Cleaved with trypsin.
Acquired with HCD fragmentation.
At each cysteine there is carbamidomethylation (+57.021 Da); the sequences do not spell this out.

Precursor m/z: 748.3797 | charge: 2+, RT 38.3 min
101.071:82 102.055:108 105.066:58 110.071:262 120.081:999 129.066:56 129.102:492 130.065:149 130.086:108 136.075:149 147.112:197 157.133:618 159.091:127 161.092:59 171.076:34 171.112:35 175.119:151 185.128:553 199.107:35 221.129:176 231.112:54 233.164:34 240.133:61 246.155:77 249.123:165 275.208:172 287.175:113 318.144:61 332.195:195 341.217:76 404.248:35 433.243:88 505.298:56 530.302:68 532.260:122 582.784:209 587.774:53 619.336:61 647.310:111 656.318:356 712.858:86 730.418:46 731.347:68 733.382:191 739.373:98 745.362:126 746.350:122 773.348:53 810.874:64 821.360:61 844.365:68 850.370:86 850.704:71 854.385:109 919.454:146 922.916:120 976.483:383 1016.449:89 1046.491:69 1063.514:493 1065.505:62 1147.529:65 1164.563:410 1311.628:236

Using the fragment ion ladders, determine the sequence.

The precursor at m/z 748.3797 with charge 2+ has a neutral mass of 1494.745 Da.

We read the y series from the C-terminus, starting from water plus a proton (19.018):
y1 147.112: +128.094 = K
y2 275.208: +128.096 = K
y3 404.248: +129.040 = E
y4 505.298: +101.050 = T
y5 619.336: +114.038 = N
y6 733.382: +114.046 = N
y7 919.454: +186.072 = W
y8 976.483: +57.029 = G
y9 1063.514: +87.031 = S
y10 1164.563: +101.049 = T
y11 1311.628: +147.065 = F
End of the y ladder to MH+: 184.12 = a gap that may be A + L/I (this step gives no order)

b ladder as read from the N-terminus, with a proton (1.007) as the base:
b2 185.128: +184.121 = a gap that may be A + L/I (this step gives no order)
b3 332.195: +147.067 = F
b4 433.243: +101.048 = T

From these steps alone: <184.121>FTSGWNNTEKK.

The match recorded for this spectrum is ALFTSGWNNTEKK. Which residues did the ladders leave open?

- AL: calculated 184.121, observed 184.121
Peptide mass: 1494.747 Da (calculated).

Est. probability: 0.99
Annotated peaks: y1 = 147.112; y2 = 275.208; y3 = 404.248; y4 = 505.298; y5 = 619.336; y6 = 733.382; y7 = 919.454; y8 = 976.483; y9 = 1063.514; y9 2+ = 532.260; y10 = 1164.563; y10 2+ = 582.784; y11 = 1311.628; y11 2+ = 656.318; y12 2+ = 712.858; b2 = 185.128; b3 = 332.195; b4 = 433.243; y1-H2O = 129.102; y1-NH3 = 130.086; y9-NH3 = 1046.491; y10-NH3 = 1147.529; y11-H2O 2+ = 647.310; b7-H2O = 745.362; a2 = 157.133; precursor-H2O 2+ = 739.373; internal-FT-CO = 221.129; internal-FT-H2O = 231.112; internal-FT = 249.123; imm. E = 102.055; imm. F = 120.081; imm. W = 159.091